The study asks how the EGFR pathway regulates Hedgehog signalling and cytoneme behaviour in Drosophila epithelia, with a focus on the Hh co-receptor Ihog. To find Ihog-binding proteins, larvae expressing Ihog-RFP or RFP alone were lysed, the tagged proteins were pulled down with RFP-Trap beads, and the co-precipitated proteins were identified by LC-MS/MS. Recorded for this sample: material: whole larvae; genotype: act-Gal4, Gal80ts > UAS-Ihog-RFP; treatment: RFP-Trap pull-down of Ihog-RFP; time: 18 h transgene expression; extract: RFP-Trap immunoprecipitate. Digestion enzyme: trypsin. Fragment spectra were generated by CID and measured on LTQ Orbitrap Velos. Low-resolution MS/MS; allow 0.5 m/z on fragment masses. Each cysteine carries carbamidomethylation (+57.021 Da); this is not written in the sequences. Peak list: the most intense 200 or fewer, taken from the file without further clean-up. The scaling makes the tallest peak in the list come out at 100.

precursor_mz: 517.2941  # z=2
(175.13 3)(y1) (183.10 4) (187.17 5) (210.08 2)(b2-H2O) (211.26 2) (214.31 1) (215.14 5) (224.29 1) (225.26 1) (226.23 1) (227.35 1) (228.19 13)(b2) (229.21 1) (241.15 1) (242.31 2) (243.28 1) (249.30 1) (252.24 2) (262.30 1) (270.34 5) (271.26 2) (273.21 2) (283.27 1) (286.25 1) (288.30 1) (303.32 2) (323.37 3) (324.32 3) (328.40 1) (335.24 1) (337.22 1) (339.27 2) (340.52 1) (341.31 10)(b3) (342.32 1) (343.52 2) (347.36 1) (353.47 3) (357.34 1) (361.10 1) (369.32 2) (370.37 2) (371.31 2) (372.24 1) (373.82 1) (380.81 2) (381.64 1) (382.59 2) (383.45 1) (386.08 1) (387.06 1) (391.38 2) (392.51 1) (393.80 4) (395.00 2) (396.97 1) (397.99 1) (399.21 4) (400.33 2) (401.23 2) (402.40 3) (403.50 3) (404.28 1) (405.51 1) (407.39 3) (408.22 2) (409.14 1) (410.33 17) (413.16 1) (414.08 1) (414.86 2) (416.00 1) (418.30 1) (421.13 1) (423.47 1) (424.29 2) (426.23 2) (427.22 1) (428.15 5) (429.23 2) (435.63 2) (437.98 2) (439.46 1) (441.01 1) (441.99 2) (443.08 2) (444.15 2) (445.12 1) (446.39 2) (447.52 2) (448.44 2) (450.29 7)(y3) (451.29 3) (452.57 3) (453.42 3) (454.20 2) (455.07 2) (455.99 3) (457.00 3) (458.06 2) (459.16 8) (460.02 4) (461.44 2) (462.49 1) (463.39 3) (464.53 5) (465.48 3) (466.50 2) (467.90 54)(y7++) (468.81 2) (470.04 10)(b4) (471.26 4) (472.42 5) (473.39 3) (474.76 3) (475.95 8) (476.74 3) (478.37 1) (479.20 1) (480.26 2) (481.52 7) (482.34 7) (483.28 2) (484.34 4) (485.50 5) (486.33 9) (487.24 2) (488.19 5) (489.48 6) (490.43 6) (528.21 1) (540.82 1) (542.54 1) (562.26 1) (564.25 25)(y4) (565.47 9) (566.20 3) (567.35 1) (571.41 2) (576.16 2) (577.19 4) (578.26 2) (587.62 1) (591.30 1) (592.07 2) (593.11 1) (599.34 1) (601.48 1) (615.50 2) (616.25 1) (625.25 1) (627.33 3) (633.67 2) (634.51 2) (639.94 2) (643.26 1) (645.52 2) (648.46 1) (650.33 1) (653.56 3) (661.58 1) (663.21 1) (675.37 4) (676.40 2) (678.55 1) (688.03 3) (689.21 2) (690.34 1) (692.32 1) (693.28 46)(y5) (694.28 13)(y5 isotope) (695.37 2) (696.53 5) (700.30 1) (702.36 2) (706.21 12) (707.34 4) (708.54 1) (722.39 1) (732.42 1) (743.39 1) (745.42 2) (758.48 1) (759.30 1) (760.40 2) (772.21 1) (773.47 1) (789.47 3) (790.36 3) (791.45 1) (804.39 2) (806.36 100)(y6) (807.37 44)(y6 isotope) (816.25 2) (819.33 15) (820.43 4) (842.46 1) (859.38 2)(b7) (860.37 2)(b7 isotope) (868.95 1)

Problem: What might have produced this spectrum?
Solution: VKIENFQR
Match confidence: 0.99
Lower-ranked matches: -

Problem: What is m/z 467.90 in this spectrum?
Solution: It is y7++ at m/z 467.90: the last 7 residues (KIENFQR), charge 2+.

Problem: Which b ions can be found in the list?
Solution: b2, b3, b4 and b7.

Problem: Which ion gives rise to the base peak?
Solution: Ion y6 is the peak at m/z 806.36: the last 6 residues (IENFQR), charge 1+.

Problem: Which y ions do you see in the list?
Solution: y1, y3, y4, y5, y6 and y7.